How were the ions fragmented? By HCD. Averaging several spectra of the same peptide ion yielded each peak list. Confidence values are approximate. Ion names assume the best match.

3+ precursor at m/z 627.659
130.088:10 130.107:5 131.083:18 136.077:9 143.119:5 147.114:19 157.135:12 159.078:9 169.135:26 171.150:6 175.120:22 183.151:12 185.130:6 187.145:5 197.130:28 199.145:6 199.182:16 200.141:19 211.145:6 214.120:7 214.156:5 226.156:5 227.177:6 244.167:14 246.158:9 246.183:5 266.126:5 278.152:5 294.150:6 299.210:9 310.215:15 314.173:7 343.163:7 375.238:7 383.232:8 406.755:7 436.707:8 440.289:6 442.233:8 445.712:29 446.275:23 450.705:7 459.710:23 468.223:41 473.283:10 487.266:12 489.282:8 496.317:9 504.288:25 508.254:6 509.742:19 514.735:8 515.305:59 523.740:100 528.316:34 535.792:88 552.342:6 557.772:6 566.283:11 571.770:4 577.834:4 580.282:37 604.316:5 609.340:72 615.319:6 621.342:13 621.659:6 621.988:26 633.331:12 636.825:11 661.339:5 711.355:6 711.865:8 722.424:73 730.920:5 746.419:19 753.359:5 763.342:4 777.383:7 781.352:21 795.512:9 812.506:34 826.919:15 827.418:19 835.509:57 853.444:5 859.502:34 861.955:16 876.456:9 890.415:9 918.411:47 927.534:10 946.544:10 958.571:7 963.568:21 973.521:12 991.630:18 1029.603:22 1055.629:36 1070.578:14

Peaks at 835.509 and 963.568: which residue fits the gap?
The spacing of 128.059 matches glutamine (Q), whose residue mass is 128.059.

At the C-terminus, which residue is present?
Arginine, i.e. R.

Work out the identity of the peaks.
{"175.12": "y1 +R", "375.24": "y3 +TV", "446.28": "y4 +A", "609.34": "y5 +Y", "722.42": "y6 +L", "835.51": "y7 +L", "963.57": "y8 +Q", "861.96": "y14^2", "159.08": "b2 +SA", "781.35": "b7", "918.41": "b8 +H", "459.71": "b8^2", "523.74": "b9^2 +Q", "580.28": "b10^2 +L", "636.83": "b11^2 +L", "946.54": "y8-NH3", "473.28": "y8-H2O^2", "853.44": "y14-NH3^2", "763.34": "b7-H2O", "450.71": "b8-H2O^2", "514.74": "b9-H2O^2", "571.77": "b10-NH3^2", "131.08": "a2", "753.36": "a7", "890.42": "a8", "621.66": "parent-H2O^3", "621.99": "parent-NH3^3", "136.08": "imm(Y)"}

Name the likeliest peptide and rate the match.
SATDRYSHQLLYATVR (99%)

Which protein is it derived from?
Probable fructoselysine utilization operon transcriptional repressor (frlR, P45544), residues 2 to 17.

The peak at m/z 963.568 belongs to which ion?
At m/z 963.568 the ion is y8, which denotes the last 8 residues (QLLYATVR), charge 1+.